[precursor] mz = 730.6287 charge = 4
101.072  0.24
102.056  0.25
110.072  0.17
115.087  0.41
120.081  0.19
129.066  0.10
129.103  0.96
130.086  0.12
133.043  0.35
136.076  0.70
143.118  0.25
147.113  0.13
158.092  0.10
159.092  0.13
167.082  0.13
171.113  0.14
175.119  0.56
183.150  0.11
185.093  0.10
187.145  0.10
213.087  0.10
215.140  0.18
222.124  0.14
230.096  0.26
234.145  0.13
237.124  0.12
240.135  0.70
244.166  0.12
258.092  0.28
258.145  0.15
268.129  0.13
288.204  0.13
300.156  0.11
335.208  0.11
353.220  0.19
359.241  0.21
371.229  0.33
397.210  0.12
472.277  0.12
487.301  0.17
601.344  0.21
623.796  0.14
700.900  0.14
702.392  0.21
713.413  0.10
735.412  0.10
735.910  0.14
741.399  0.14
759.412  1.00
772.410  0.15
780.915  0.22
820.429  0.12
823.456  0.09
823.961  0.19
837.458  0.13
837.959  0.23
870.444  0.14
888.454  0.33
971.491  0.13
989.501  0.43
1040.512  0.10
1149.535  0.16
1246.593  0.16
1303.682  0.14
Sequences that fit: {"EKLTYGQTLRPIC[Carbamidomethyl]LPC[Carbamidomethyl]TEGTNQALR": "very strong, 99%"}
Modified residues: carbamidomethylation on C13 and carbamidomethylation on C16
Elemental formula: C124H207N37O40S2
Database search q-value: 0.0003
Order taken from the database: E1-K2, Y5-Q7, T8-I12
Annotation:
101.072  0.24 (imm. Q)
102.056  0.25 (a1)
110.072  0.17 (unassigned)
115.087  0.41 (unassigned)
120.081  0.19 (unassigned)
129.066  0.10 (unassigned)
129.103  0.96 (unassigned)
130.086  0.12 (unassigned)
133.043  0.35 (imm. C(cam))
136.076  0.70 (imm. Y)
143.118  0.25 (unassigned)
147.113  0.13 (unassigned)
158.092  0.10 (y1-NH3)
159.092  0.13 (unassigned)
167.082  0.13 (unassigned)
171.113  0.14 (unassigned)
175.119  0.56 (y1)
183.150  0.11 (unassigned)
185.093  0.10 (unassigned)
187.145  0.10 (internal LT-CO)
213.087  0.10 (unassigned)
215.140  0.18 (internal LT)
222.124  0.14 (unassigned)
230.096  0.26 (internal PC[Carbamidomethyl]-CO)
234.145  0.13 (unassigned)
237.124  0.12 (unassigned)
240.135  0.70 (b2-H2O)
244.166  0.12 (unassigned)
258.092  0.28 (internal PC[Carbamidomethyl])
258.145  0.15 (b2)
268.129  0.13 (unassigned)
288.204  0.13 (y2)
300.156  0.11 (unassigned)
335.208  0.11 (unassigned)
353.220  0.19 (b3-H2O)
359.241  0.21 (y3)
371.229  0.33 (b3)
397.210  0.12 (unassigned)
472.277  0.12 (b4)
487.301  0.17 (y4)
601.344  0.21 (y5)
623.796  0.14 (y11++)
700.900  0.14 (b12++)
702.392  0.21 (y6)
713.413  0.10 (unassigned)
735.412  0.10 (unassigned)
735.910  0.14 (unassigned)
741.399  0.14 (y7-H2O)
759.412  1.00 (y7)
772.410  0.15 (unassigned)
780.915  0.22 (b13++)
820.429  0.12 (b7)
823.456  0.09 (unassigned)
823.961  0.19 (unassigned)
837.458  0.13 (b14++)
837.959  0.23 (b14++ M+1)
870.444  0.14 (y8-H2O)
888.454  0.33 (y8)
971.491  0.13 (y9-H2O)
989.501  0.43 (y9)
1040.512  0.10 (unassigned)
1149.535  0.16 (y10)
1246.593  0.16 (y11)
1303.682  0.14 (unassigned)

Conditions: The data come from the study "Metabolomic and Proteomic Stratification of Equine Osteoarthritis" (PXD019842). The sample originates from Equus caballus. Proteins were digested with trypsin. Recorded on Q Exactive.